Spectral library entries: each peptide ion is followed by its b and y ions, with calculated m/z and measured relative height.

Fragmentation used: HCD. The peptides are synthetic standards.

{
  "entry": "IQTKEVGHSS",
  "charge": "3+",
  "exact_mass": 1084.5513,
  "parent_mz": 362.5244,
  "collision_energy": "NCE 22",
  "peak_list": [[106.050,25,"y1"],[193.082,140,"y2"],[242.150,398,"b2"],[300.671,22,"b5++"],[387.162,181,"y4"],[422.712,999,"y8++"],[486.231,179,"y5"],[486.741,607,"y9++"],[615.273,194,"y6"],[743.368,33,"y7"]]
}

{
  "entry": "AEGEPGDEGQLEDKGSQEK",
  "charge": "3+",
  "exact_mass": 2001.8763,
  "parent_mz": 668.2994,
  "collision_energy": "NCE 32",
  "peak_list": [[147.113,58,"y1"],[201.087,304,"b2"],[258.108,220,"b3"],[276.155,32,"y2"],[387.151,95,"b4"],[517.262,39,"y9++"],[548.267,74,"y5"],[674.323,109,"y12++"],[676.362,76,"y6"],[731.836,180,"y13++"],[760.347,112,"y14++"],[791.389,77,"y7"],[808.874,999,"y15++"],[864.371,61,"b17++"],[901.906,107,"y17++"],[920.432,51,"y8"],[1033.516,63,"y9"]]
}

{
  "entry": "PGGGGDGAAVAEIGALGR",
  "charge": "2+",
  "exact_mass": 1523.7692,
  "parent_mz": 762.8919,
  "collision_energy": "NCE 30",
  "peak_list": [[155.081,302,"b2"],[175.119,356,"y1"],[212.103,229,"b3"],[232.140,151,"y2"],[269.124,147,"b4"],[326.146,168,"b5"],[345.224,96,"y3"],[416.262,74,"y4"],[441.173,838,"b6"],[473.283,448,"y5"],[569.231,220,"b8"],[586.367,304,"y6"],[640.269,273,"b9"],[715.410,249,"y7"],[739.337,315,"b10"],[786.447,999,"y8"],[810.374,106,"b11"],[885.515,659,"y9"],[956.552,729,"y10"],[1027.589,202,"y11"],[1052.501,154,"b13"],[1084.611,714,"y12"],[1199.638,206,"y13"],[1256.659,131,"y14"],[1313.681,155,"y15"],[1370.702,109,"y16"],[1427.724,264,"y17"]]
}

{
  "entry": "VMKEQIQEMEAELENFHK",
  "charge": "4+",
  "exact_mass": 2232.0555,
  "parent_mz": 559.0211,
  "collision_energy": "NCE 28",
  "peak_list": [[147.113,736,"y1"],[231.116,126,"b2"],[284.172,109,"y2"],[394.208,363,"y6++"],[429.231,108,"b7++"],[431.240,127,"y3"],[458.730,143,"y7++"],[545.283,413,"y4"],[616.312,663,"b5"],[623.794,104,"b10++"],[624.290,594,"y10++"],[668.323,925,"y16+++"],[674.326,781,"y5"],[688.811,740,"y11++"],[712.003,999,"y17+++"],[729.396,510,"b6"],[752.840,368,"y12++"],[787.410,985,"y6"],[916.452,534,"y7"],[937.933,133,"y15++"],[987.489,712,"y8"],[1116.532,112,"y9"],[1117.538,117,"b9"]]
}